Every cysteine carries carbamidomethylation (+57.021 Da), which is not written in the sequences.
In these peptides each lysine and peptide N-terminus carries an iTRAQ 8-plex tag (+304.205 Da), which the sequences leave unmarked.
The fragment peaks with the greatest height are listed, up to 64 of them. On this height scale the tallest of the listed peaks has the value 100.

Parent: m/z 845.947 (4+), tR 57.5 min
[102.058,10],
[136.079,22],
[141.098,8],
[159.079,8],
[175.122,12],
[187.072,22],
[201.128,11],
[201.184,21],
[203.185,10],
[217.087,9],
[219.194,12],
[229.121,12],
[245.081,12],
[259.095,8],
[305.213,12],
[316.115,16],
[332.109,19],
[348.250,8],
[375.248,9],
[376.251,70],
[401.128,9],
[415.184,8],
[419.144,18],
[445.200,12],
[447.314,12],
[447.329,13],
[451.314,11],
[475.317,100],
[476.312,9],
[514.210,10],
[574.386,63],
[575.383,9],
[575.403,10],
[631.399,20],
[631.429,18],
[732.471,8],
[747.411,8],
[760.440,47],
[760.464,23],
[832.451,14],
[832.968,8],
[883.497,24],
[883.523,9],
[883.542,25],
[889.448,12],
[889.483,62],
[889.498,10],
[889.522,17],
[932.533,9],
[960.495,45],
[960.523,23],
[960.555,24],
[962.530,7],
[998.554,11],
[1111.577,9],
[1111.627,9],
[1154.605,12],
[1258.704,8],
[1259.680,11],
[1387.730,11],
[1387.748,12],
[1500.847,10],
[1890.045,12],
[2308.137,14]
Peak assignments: 175.122 = y1 +R; 883.523 = y4 +KFE; 998.554 = y5 +D; 1111.627 = y6 +L; 1258.704 = y7 +F; 1387.748 = y8 +E; 1500.847 = y9 +L; 832.451 = y10^2 +Y; 1890.045 = y12 +LL; 1154.605 = y16^2; 376.251 = b1 +A; 475.317 = b2 +V; 574.386 = b3 +V; 631.399 = b4 +G; 760.440 = b5 +E; 889.498 = b6 +E; 960.523 = b7 +A; 348.250 = a1; 447.329 = a2; 932.533 = a7; 187.072 = int. GE; 316.115 = int. GEE; 332.109 = int. SED; 415.184 = int. VGEE; 305.213 = whole tag
Top candidate: AVVGEEALSSEDLLYLEFLDKFER
Assignment confidence: secure
Other possibilities: none
Molecular formula: C140[13C]14H242N34[15N]2O48
Theoretical neutral mass: 3379.8013 Da
Intensity explained: 49%
Neutral mass: 3379.759 Da
Residues whose order the peaks leave open: S9-D12, K21-E23

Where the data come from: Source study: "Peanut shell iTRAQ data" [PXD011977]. Source species: Arachis hypogaea. The sample: run type: fraction series; material: shell; extract: high-pH reversed-phase peptide fraction; itraq channels: mixed treatment conditions. Digested with trypsin. The spectra were recorded on TripleTOF 5600.